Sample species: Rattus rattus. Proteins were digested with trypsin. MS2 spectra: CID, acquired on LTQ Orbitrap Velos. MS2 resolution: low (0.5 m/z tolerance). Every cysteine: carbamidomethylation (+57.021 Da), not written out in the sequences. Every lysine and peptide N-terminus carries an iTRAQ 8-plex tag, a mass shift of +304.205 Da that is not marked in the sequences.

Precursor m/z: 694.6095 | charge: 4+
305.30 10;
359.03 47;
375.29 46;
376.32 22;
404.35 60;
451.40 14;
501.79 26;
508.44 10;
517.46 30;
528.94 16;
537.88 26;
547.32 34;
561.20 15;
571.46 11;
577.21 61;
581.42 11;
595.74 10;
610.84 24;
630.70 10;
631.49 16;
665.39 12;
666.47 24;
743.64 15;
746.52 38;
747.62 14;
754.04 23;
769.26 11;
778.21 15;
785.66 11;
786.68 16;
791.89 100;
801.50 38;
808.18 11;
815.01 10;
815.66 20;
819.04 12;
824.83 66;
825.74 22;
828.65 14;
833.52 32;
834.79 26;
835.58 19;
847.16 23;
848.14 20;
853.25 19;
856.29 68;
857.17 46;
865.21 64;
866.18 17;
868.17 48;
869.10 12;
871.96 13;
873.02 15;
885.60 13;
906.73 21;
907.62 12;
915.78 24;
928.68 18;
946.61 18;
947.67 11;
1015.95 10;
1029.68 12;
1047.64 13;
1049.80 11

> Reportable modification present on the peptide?
The answer is no.

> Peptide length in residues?
Residues: 23.

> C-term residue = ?
That is arginine (R).

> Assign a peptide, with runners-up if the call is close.
VLNDSLTPEIEADRSGGRADAER
How sure: confident, 99%

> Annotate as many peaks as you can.
375.29 → y(3)
404.35 → b(1)
517.46 → b(2)
537.88 → y(10)++
561.20 → y(5)
577.21 → y(16)+++
631.49 → b(3)
746.52 → b(4)
747.62 → b(4) isotope
801.50 → b(20)+++
824.83 → b(21)+++
833.52 → b(5)
865.21 → y(16)++
868.17 → b(22)+++
915.78 → y(17)++
946.61 → b(6)
947.67 → b(6) isotope
1029.68 → b(7)-H2O
1047.64 → b(7)